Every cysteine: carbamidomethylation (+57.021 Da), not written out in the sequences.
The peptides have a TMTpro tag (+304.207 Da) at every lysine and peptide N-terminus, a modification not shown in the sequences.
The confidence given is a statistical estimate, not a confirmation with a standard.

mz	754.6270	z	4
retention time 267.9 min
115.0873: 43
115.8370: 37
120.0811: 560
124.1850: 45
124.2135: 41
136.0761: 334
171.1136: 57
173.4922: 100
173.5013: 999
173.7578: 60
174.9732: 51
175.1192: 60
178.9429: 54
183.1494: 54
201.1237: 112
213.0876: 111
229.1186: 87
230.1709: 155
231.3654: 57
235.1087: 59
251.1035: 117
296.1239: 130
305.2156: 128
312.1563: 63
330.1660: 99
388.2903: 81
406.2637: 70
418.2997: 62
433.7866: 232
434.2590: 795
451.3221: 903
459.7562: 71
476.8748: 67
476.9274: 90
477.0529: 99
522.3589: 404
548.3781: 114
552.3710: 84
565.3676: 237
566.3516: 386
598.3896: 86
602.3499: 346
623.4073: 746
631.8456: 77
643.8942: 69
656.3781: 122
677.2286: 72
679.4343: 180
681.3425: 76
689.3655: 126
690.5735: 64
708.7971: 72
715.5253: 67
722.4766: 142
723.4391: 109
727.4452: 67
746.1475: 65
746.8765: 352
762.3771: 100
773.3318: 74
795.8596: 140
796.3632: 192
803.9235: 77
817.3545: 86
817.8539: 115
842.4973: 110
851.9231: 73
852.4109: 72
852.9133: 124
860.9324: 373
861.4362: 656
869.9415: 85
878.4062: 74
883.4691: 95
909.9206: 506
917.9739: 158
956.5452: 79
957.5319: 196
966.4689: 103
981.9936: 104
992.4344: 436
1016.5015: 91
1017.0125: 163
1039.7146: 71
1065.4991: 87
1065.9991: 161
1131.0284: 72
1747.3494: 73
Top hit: EPACDDPDTEQAALAAVDYIN[+0.9840]K - 90%
PTMs: deamidation on N21
Molecular formula: C117[13C]14H205N27[15N]4O47S
Monoisotopic mass: 3014.4676 Da
Error: +3.7 ppm
Explained intensity: 28%
Backbone bonds with an ion: 10 of 21
From protein: Alpha-2-HS-glycoprotein (AHSG, P12763)
Residues: 29-50
Neutral mass: 3014.479 Da
Residues the ladder does not order: P2-A3, P7-A13, L14-V17
Ions assigned: y(1) = 451.3221 | b(1) = 434.2590 | b(6) = 992.4344 | y(2) = 566.3516 | b(3) = 602.3499 | imm Y = 136.0761 | y(5) = 957.5319 | y(3) = 679.4343 | tag ion = 305.2156 | y(9)²⁺ = 656.3781 | y(4) = 842.4973 | b(4) = 762.3771 | a(1) = 406.2637

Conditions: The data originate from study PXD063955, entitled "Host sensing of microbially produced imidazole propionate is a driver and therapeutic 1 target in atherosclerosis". The sample is from Mus musculus. Protein digestion was performed with trypsin. Spectra were recorded on Orbitrap Fusion using HCD fragmentation.